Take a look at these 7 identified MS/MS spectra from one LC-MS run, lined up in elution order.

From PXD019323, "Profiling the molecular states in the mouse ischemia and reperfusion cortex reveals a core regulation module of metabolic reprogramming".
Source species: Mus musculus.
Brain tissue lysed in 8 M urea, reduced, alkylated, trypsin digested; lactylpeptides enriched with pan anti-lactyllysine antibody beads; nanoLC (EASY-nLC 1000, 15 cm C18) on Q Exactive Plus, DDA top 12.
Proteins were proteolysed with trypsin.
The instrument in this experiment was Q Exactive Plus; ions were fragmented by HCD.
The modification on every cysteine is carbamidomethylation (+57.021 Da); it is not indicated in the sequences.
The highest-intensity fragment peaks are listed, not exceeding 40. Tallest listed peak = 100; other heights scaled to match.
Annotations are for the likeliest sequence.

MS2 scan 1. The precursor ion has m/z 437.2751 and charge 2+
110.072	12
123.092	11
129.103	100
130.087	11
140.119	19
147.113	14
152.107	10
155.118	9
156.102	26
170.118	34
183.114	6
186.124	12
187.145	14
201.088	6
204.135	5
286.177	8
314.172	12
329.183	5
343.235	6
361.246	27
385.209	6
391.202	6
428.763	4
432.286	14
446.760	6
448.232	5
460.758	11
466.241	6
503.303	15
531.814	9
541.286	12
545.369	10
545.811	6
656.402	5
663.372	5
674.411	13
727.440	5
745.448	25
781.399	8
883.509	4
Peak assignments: y1-H2O at 129.103, y2 at 361.246, y6 at 745.448, y1 at 147.113, y3 at 432.286, y5 at 674.411, int AEL at 314.172, y1-NH3 at 130.087, y4 at 545.369, int AELA at 385.209, y2-H2O at 343.235, b2-NH3 at 183.114, y5-H2O at 656.402, b3 at 329.183, b6 at 727.440, precursor-NH3++ at 428.763
Suggested sequence: KAELAK[+86.0368]K
Certainty: fairly confident
Lower-ranked matches: none

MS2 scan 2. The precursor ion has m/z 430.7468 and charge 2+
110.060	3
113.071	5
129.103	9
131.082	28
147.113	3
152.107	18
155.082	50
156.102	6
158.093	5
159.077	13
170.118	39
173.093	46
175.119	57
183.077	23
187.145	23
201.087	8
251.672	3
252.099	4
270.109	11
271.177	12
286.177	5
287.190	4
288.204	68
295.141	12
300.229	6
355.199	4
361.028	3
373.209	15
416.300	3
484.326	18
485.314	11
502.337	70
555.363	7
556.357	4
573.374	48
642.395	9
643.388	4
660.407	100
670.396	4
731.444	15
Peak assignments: y5 at 660.407, y3 at 502.337, y2 at 288.204, y1 at 175.119, y4 at 573.374, a2 at 173.093, int AS-CO at 131.082, b2-H2O at 183.077, y3-H2O at 484.326, int SAK[+86.0368] at 373.209, y6 at 731.444, int AS at 159.077, y2-NH3 at 271.177, y3-NH3 at 485.314, b3-H2O at 270.109, y5-H2O at 642.395, b2 at 201.087, y4-H2O at 555.363, int AK[+86.0368] at 286.177, y1-NH3 at 158.093, int SAK[+86.0368]-H2O at 355.199, y4++ at 287.190
Suggested sequence: EASAK[+86.0368]IR
Certainty: fairly confident
Lower-ranked matches: EASAK[+86.0368]LR (doubtful)
Leucine and isoleucine cannot be told apart here.

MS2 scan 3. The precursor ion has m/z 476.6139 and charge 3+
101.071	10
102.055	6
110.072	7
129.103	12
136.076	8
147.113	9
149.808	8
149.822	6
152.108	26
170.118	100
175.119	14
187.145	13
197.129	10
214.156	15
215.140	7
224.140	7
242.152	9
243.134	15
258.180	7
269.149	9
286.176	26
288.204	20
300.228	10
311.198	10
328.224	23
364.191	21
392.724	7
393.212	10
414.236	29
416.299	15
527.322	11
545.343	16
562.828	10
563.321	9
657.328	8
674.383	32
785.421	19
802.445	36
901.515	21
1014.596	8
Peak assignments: y6 at 802.445, y5 at 674.383, b3 at 414.236, b2 at 286.176, y7 at 901.515, y6-NH3 at 785.421, y4 at 545.343, y3 at 416.299, int EL at 243.134, int QL-CO at 214.156, y1-H2O at 129.103, b4 at 527.322, y6-NH3++ at 393.212, imm. Q at 101.071, y9-H2O++ at 562.828, y1 at 147.113, b2-NH3 at 269.149, int QL at 242.152, y8 at 1014.596, a2 at 258.180, int EL-CO at 215.140, y6-H2O++ at 392.724, imm. E at 102.055
Suggested sequence: AK[+86.0368]QLVQEELRK
Certainty: fairly confident
Lower-ranked matches: none

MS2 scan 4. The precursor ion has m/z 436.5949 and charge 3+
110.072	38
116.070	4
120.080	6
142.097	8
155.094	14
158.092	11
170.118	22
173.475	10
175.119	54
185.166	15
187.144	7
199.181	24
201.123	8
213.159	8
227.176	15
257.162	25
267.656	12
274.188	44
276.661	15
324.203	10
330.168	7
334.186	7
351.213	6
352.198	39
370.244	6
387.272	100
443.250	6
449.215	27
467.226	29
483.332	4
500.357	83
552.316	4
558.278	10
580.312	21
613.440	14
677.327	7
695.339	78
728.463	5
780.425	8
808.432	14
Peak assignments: y3 at 387.272, y4 at 500.357, b5 at 695.339, y1 at 175.119, y2 at 274.188, b2 at 352.198, imm. H at 110.072, b3 at 467.226, b3-H2O at 449.215, y2-NH3 at 257.162, int IL-CO at 199.181, b4 at 580.312, int IL at 227.176, int IV-CO at 185.166, y5 at 613.440, y1-NH3 at 158.092, int K[+86.0368]DID at 558.278, a2 at 324.203, int IV at 213.159, int K[+86.0368]D at 330.168, b5-H2O at 677.327, b2-H2O at 334.186, y3-NH3 at 370.244, int K[+86.0368]DI at 443.250, y6 at 728.463, a4 at 552.316, y4-NH3 at 483.332
Suggested sequence: HK[+86.0368]DIDILIVR
Certainty: fairly confident
Lower-ranked matches: none

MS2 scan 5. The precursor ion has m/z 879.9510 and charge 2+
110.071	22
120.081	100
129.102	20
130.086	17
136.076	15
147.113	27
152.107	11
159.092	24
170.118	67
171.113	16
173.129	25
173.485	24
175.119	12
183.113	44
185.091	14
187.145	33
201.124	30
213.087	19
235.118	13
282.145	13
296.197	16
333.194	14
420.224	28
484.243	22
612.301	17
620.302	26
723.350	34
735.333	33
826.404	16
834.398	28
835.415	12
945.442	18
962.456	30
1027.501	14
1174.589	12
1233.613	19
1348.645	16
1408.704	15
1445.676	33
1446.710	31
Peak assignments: b2-H2O at 183.113, y12++ at 723.350, y6 at 735.333, y12 at 1445.676, y8 at 962.456, b2 at 201.124, y3 at 420.224, y7 at 834.398, y1 at 147.113, y5 at 620.302, a2 at 173.129, imm. W at 159.092, int PDGK[+86.0368] at 484.243, y1-H2O at 129.102, int PD at 213.087, y10 at 1233.613, y8-NH3 at 945.442, y1-NH3 at 130.086, int PDGK[+86.0368]Q at 612.301, b3-H2O at 296.197, y11 at 1348.645, b13-H2O at 1408.704, int PD-CO at 185.091, y2 at 333.194
Suggested sequence: VTLPDGK[+86.0368]QVDAESWK
Certainty: fairly confident
Lower-ranked matches: none

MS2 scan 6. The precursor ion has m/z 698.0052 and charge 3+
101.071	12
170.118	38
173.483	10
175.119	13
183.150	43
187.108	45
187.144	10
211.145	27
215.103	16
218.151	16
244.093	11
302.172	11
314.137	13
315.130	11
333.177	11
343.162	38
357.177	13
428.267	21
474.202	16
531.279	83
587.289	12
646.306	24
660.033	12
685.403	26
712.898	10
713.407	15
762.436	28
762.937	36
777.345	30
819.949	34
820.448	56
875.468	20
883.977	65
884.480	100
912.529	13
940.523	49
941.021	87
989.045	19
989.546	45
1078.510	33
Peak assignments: y5 at 531.279, a2 at 187.108, b3 at 343.162, y9 at 1078.510, y7 at 777.345, y6 at 646.306, b4 at 474.202, b2 at 215.103, y2 at 218.151, int DPT at 314.137, int LQD at 357.177, b5 at 587.289, imm. Q at 101.071, y3 at 333.177, int QDA at 315.130
Suggested sequence: DVQMLQDAISK[+86.0368]MDPTDAK
Certainty: fairly confident
Lower-ranked matches: none

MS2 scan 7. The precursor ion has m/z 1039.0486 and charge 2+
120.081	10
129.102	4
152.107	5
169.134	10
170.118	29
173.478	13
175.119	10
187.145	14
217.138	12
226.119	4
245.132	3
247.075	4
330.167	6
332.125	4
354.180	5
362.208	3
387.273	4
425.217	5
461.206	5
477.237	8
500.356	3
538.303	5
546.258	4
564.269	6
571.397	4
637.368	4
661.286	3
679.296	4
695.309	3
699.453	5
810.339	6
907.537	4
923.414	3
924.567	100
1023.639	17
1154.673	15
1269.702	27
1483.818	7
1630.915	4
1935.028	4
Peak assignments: y8 at 924.567, y11 at 1269.702, y9 at 1023.639, y10 at 1154.673, a2 at 217.138, imm. F at 120.081, y1 at 175.119, int ESFK[+72.0211] at 564.269, int PQQA at 425.217, int PQQ at 354.180, y6 at 699.453, int PQQAL at 538.303, b4 at 461.206, int PQQALV at 637.368, int PQ at 226.119, y3 at 387.273, y5 at 571.397, y8-NH3 at 907.537, int K[+72.0211]N[+0.9840]MV at 546.258, int N[+0.9840]M at 247.075, y4 at 500.356, b7 at 923.414, b2 at 245.132
Suggested sequence: IMESFK[+72.0211]N[+0.9840]MVPQQALVIR
Certainty: fairly confident
Lower-ranked matches: none